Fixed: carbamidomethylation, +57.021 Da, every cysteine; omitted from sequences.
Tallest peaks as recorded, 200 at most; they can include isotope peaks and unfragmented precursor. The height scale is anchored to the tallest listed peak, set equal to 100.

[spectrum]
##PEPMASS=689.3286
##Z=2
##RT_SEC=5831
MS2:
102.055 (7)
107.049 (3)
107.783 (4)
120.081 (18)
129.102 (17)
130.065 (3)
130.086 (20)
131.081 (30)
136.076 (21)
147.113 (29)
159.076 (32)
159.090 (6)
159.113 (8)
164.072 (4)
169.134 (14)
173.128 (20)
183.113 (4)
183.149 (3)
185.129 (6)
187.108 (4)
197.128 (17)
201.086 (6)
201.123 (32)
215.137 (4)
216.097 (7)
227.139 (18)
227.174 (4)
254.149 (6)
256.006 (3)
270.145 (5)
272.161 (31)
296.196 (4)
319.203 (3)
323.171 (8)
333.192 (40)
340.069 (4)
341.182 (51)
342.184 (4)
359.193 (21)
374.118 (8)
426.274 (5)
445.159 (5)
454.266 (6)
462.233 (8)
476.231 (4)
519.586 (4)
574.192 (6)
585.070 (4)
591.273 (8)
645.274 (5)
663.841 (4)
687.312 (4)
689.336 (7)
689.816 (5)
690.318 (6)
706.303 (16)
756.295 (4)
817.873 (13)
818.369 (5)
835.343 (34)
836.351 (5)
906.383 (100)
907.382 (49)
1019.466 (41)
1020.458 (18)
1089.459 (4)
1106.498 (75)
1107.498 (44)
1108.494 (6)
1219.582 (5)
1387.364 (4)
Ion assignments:
ion	m/z
y1 +K	147.113
y2 +W	333.192
y3 +E	462.233
y4 +E	591.273
y5 +D	706.303
y6 +E	835.343
y7 +A	906.383
y8 +I	1019.466
y9 +S	1106.498
y10 +I	1219.582
b2 +SA	159.076
b3 +I	272.161
b4 +S	359.193
y1-H2O	129.102
y1-NH3	130.086
b3-H2O	254.149
b4-H2O	341.182
b5-H2O	454.266
a2	131.081
internal IS-CO	173.128
internal IS-H2O	183.113
internal AI	185.129
internal AE	201.086
internal IS	201.123
internal EDE	374.118
internal AEDE	445.159
imm(E)	102.055
imm(W)	159.090
b4-H2O 13C	342.184
y6 13C	836.351
y7 13C	907.382
y9 13C	1107.498
y9 13C2	1108.494
Best candidate: SAISIAEDEEWK, probable; or SAISLAEDEEWK, outside chance
I/L variants: identical fragment masses.
Modifications: none; Molecular formula: C60H92N14O23; Theoretical neutral mass: 1376.6460 Da; Matched intensity: 75%; Cleavages seen: 10 of 11; Order not fixed by the main ion series: S1-A2

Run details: This one is from Homo sapiens. Proteomic profiling of purified human hepatocytes and the HepG2 hepatoma cell line. Runs appear to include lysate (L) and trypsin-digest (T) preparations across several sample batches. Sample details: method: Q Exactive, LC-MS/MS. The proteins had been digested by trypsin. The method of fragmentation was HCD.